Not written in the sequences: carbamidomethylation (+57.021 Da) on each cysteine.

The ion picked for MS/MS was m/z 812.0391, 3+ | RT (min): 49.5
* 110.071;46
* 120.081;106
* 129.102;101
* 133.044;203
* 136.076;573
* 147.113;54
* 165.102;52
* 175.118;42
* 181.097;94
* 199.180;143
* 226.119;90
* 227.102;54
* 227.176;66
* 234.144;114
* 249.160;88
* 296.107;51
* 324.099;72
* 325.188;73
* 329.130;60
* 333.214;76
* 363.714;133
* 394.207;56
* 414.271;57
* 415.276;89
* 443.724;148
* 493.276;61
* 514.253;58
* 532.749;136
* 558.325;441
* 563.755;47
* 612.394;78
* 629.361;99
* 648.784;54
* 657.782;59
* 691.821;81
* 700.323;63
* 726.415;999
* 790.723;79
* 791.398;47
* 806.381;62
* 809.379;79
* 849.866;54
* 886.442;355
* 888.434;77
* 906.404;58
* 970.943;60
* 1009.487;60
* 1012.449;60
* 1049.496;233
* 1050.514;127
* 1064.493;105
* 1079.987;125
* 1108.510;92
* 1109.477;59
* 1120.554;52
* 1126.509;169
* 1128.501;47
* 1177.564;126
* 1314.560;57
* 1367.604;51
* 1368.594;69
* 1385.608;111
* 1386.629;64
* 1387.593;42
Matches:
1) LLDGDEGPNTGGMGAYCPAPQVSK - confident
Modified residues: only the fixed ones
Matched intensity: 70%
Backbone bonds with an ion: 15 of 23
Observed mass: 2433.095 Da
Annotation: 726.415 y7; 136.076 imm(Y); 558.325 y5; 886.442 y8; 1049.496 y9; 133.044 imm(C(cam)); 1126.509 b12; 443.724 y8 2+; 199.180 a2; 363.714 y7 2+; 1177.564 y11; 234.144 y2; 1385.608 b15; 129.102 y1-H2O; 629.361 y6; 1108.510 b12-H2O; 226.119 internal-PQ; 333.214 y3; 325.188 internal-PQV; 324.099 internal-YC; 1368.594 b15-NH3; 227.176 b2; 700.323 b7; 493.276 internal-PAPQV; 1012.449 b10; 329.130 internal-CPA; 1109.477 b12-NH3; 514.253 b5; 1314.560 b14; 394.207 internal-PAPQ; 147.113 y1; 1120.554 y10; 1367.604 b15-H2O; 296.107 internal-YC-CO

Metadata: Taxonomy: Mus musculus. Sample details: material: primary myoblasts; genotype: floxed control (Tnf flox); time: 2 days differentiation; extract: cytoplasmic protein fraction. Protein digestion was performed with trypsin. MS instrument: Orbitrap Exploris 480 | fragmentation: HCD.